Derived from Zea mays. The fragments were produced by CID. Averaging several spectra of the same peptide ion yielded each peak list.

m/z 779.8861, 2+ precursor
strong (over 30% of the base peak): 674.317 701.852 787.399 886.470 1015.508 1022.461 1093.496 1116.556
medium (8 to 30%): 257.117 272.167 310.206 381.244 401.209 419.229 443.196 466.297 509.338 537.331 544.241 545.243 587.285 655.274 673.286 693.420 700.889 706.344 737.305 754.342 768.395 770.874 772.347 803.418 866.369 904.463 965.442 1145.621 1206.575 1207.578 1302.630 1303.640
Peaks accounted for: y2 272.167 | y3 401.209 | y4 587.285 | y5 674.317 | y6 787.399 | y7 886.470 | y8 1015.508 | y9 1116.556 | y10 1302.630 | b3 257.117 | b4 443.196 | b5 544.241 | b6 673.286 | b7 772.347 | b6-H2O 655.274 | b7-H2O 754.342 | precursor-H2O++ 770.874 | y10 13C 1303.640
Candidate sequences:
1. GAQWTEVISWEPR (99%)
Modifications: none
Elemental formula: C71H103N19O21
Residues the ladder does not order: G1-Q3, P12-R13